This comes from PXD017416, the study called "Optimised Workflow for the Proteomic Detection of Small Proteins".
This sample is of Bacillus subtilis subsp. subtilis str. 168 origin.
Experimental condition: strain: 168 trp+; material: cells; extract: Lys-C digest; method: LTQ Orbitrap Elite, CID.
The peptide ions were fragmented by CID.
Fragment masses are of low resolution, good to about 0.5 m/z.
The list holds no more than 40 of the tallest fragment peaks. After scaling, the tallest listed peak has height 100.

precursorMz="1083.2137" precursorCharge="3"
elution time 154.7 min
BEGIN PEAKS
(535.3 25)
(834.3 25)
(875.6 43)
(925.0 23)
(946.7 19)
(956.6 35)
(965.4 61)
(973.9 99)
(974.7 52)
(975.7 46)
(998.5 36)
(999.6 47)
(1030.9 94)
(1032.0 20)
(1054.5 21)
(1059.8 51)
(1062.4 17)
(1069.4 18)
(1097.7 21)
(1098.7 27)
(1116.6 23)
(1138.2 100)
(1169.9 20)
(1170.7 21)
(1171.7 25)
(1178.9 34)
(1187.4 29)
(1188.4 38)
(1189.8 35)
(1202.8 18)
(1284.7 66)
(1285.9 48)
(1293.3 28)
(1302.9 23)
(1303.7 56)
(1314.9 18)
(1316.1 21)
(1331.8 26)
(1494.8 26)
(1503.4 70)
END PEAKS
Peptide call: YSPDSIIVVLTNPVDAMTYAVYK(carb)ESGFPK (35%) / something unlisted (65%)
What each peak is: y17++ 973.9, y18++ 1030.9, b8 or y15++ 875.6, y8 998.5, b9-H2O 956.6, y21++ 1187.4, y11 1331.8, y5 535.3, b16-H2O++ 834.3, b21-H2O++ 1116.6, b12 1302.9, y16++ 925.0, y9 1097.7, b11-H2O 1170.7